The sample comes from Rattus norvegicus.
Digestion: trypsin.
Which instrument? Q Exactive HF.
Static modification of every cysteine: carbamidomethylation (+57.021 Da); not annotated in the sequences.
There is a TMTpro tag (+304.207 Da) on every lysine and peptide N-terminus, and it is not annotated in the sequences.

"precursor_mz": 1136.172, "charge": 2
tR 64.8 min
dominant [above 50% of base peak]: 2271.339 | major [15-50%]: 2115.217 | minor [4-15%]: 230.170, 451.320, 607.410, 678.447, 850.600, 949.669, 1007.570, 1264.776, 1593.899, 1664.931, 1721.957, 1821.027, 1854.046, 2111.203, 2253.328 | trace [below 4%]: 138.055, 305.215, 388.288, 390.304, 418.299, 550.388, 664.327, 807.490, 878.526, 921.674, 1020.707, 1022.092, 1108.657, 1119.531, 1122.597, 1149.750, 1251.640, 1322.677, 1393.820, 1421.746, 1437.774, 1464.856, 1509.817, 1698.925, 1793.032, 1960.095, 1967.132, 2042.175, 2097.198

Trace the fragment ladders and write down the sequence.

Precursor neutral mass is 2270.329 Da (m/z 1136.172, charge state 2+).

y series, reading in from the C-terminus, initial value water plus a proton (19.018):
y1 451.320: +432.302 = K(+304.21)
y2 550.388: +99.068 = V
y3 607.410: +57.022 = G
y4 678.447: +71.037 = A
y5 807.490: +129.043 = E
y6 878.526: +71.036 = A
y7 1007.570: +129.044 = E
y8 1122.597: +115.027 = D
y9 1251.640: +129.043 = E
y10 1322.677: +71.037 = A
y11 1421.746: +99.069 = V
y12 1854.046: +432.300 = K(+304.21)
Taking the last y ion from MH+ leaves 417.29 = L/I with the terminal +304.21

b-ion ladder, read starting at the N-terminus, from a single proton (1.007):
b1 418.299: +417.292 = L/I with the terminal +304.21
b2 850.600: +432.301 = K(+304.21)
b3 949.669: +99.069 = V
b4 1020.707: +71.038 = A
b5 1149.750: +129.043 = E
b6 1264.776: +115.026 = D
b7 1393.820: +129.044 = E
b8 1464.856: +71.036 = A
b9 1593.899: +129.043 = E
b10 1664.931: +71.032 = A
b11 1721.957: +57.026 = G
b12 1821.027: +99.070 = V
What is left from the last b ion to MH+ less water: 432.30 = K(+304.21)

The match is the peptide IKVAEDEAEAGVK. Its calculated mass is 2270.330 Da. The mass differences alone cannot distinguish L from I.

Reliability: 99%
Peak identities:
305.215	tag ion
390.304	a1
418.299	b1
451.320	y1
550.388	y2
607.410	y3
678.447	y4
807.490	y5
850.600	b2
878.526	y6
921.674	a3
949.669	b3
1007.570	y7
1020.707	b4
1122.597	y8
1149.750	b5
1251.640	y9
1264.776	b6
1322.677	y10
1393.820	b7
1421.746	y11
1464.856	b8
1593.899	b9
1664.931	b10
1721.957	b11
1793.032	a12
1821.027	b12
1854.046	y12
2271.339	p